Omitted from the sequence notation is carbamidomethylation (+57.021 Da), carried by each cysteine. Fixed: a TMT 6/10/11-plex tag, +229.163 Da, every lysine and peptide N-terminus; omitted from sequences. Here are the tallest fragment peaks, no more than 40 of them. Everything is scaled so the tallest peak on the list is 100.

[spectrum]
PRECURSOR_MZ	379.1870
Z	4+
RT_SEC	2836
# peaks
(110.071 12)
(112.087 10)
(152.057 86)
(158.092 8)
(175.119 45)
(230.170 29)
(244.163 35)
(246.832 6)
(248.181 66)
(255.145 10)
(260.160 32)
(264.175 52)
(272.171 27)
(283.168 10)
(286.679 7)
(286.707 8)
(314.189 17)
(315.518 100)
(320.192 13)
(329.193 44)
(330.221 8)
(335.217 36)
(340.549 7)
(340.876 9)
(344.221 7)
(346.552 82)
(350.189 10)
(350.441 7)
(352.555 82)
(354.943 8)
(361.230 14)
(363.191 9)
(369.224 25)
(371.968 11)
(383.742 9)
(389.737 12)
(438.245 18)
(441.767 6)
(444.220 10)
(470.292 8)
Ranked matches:
* WRPHS[+79.9663]PDGPR (90%)
* PPGPDLS[+79.9663]PDGPR (10%)
More than one peptide fits the precursor and some of the fragments.
Molecular formula: C61[13C]4H98N20[15N]O19P | Calculated monoisotopic mass: 1512.7190 Da | Precursor mass error: -0.1 ppm | Share of listed intensity explained: 22% | Bond coverage: 5 of 9 | Source protein: GRB10-interacting GYF protein 2 (Gigyf2, Q6Y7W8) | Protein positions: 233-242 | Taxon: Mus musculus
Assignments, taking the likeliest candidate: y1 175.119, y2 272.171, y3 329.193, y4 444.220, b2++ 286.679, y1-NH3 158.092, y2-NH3 255.145, b5-H3PO4++ 438.245, immonium H 110.071, immonium R-NH3 112.087, cleaved tag 230.170

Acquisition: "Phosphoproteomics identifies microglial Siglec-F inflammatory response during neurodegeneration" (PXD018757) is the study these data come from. The sample under study is from Mus musculus. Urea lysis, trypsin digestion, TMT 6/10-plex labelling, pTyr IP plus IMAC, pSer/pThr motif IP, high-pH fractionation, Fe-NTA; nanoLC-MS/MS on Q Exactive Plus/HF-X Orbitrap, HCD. Recorded for this sample: method: TMT labelled, phosphopeptide enrichment, LC-MS/MS. Enzyme used for proteolysis: trypsin. The peptide ions were fragmented by HCD.